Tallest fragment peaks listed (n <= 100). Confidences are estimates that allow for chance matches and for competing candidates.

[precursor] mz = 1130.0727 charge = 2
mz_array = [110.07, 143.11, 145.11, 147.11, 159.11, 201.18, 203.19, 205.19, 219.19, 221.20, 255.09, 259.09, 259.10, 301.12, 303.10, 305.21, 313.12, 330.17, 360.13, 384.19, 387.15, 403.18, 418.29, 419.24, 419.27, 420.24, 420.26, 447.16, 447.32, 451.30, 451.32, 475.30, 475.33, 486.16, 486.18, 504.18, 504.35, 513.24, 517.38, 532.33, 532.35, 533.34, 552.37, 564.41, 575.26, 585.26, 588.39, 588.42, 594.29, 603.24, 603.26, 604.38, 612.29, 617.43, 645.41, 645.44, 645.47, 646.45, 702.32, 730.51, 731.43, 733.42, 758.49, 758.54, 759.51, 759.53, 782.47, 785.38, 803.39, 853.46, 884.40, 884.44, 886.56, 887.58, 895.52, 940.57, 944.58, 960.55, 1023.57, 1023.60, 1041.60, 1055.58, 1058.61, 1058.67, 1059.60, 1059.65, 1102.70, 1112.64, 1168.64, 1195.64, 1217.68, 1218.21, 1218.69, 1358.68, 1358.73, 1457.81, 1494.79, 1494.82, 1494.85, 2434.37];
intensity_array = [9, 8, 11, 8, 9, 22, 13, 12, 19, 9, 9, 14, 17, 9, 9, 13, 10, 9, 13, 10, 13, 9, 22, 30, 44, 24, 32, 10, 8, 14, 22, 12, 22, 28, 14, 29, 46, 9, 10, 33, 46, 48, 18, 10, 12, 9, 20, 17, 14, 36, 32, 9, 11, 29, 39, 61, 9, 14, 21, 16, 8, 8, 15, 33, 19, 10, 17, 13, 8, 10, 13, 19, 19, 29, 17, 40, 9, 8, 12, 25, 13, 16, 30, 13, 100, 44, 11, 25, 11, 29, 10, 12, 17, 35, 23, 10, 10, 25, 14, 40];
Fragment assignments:
b2	303.10
b4	447.16
y1	451.32
b5-H2O	486.16
b5	504.18
y2	552.37
b6	603.24
b7	702.32
y4	782.47
b9-H2O	884.40
y5	895.52
y7	1023.60
Possible peptides:
1. (+42.01)-MEGSGVVTVYGNGAITETK(+304.21) 90%
Theoretical neutral mass: 2258.1407 Da
Precursor error: -4.4 ppm
Explained intensity: 13%
Bond coverage: 10 of 18
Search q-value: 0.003
Protein: pyridoxal 5'-phosphate synthase (glutamine hydrolyzing) (Ahy_A10g051260, A0A444WX78)
Observed mass: 2258.131 Da
Stretches of unproven order: M1-E2, G3-S4, T8-N12, G13-A14, T16-E17

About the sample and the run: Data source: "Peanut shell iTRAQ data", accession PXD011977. In terms of species, the sample is from Arachis hypogaea. Sample conditions: run type: fraction series; material: shell; extract: high-pH reversed-phase peptide fraction; itraq channels: mixed treatment conditions. Digestion enzyme: trypsin. The peptides were measured on TripleTOF 5600.